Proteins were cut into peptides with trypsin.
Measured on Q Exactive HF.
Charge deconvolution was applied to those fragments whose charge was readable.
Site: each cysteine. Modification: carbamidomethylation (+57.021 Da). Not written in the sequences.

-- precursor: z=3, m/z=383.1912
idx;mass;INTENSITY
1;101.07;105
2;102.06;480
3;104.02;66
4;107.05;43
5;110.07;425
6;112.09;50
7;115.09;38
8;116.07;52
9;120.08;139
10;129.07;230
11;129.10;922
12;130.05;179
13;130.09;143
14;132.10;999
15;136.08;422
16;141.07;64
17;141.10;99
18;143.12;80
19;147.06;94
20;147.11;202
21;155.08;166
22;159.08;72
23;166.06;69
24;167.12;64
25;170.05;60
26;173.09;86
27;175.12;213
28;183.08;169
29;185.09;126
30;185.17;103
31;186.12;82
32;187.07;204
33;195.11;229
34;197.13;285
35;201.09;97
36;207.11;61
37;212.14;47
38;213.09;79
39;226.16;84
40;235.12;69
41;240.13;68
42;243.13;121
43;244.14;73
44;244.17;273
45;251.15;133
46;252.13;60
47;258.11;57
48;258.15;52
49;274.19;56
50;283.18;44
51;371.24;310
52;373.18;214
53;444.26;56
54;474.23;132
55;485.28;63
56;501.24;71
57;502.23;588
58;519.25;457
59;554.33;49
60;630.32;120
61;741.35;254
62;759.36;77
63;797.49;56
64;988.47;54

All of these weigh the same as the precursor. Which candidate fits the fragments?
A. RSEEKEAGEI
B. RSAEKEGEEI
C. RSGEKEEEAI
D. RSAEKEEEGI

A
Matched b and y ions: 6 for A, 2 for B, 2 for C and 2 for D.

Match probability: 99%
Fragment ions:
y1: 132.10
b2: 244.14
b3: 373.18
b4: 502.23
b5: 630.32
b6: 759.36
y2-H2O: 243.13
b6-H2O: 741.35
a4: 474.23
internal EAG: 258.11
immonium E: 102.06
immonium R-NH3: 112.09